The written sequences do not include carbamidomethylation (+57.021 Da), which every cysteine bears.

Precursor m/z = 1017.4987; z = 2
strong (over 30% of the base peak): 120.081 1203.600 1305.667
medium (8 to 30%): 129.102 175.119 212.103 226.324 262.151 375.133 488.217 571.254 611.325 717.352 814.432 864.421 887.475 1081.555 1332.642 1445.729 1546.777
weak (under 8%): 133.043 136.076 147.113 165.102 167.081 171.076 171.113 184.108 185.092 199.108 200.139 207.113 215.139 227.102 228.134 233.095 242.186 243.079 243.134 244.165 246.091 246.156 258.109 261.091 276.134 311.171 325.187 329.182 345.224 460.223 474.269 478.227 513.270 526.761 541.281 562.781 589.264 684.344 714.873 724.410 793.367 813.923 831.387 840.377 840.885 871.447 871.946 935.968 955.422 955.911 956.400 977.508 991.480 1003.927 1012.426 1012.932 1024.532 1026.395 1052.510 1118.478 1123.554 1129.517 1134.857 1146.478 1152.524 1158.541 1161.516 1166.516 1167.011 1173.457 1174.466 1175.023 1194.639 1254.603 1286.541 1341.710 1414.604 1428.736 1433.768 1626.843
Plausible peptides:
- EMNLTLEPEIFPAATDSR (0.99)
Formula: C88H140N22O31S | Calculated monoisotopic mass: 2032.9776 Da | Precursor mass error: +2.6 ppm | Share of listed intensity explained: 50%
Peak labels: 175.119 (y1), 262.151 (y2), 478.227 (y4), 717.352 (y7), 864.421 (y8), 977.508 (y9), 1203.600 (y11), 1332.642 (y12), 1445.729 (y13), 1546.777 (y14), 261.091 (b2), 375.133 (b3), 488.217 (b4), 589.264 (b5), 831.387 (b7), 243.079 (b2-H2O), 571.254 (b5-H2O), 684.344 (b6-H2O), 233.095 (a2), 460.223 (a4), 199.108 (int(EP-CO)), 200.139 (int(NL-CO)), 215.139 (int(LT)), 227.102 (int(EP)), 228.134 (int(NL)), 243.134 (int(LE)), 246.091 (int(MN)), 311.171 (int(NLT-H2O)), 329.182 (int(NLT)), 120.081 (imm. F)

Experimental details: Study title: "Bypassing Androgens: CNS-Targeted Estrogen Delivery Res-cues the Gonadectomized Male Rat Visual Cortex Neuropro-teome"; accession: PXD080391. The sample under study is from Rattus norvegicus. Experimental condition: strain: Brown Norway; material: visual cortex; treatment: orchiectomy. The proteins had been digested by trypsin. Spectra were acquired on Orbitrap Exploris 480.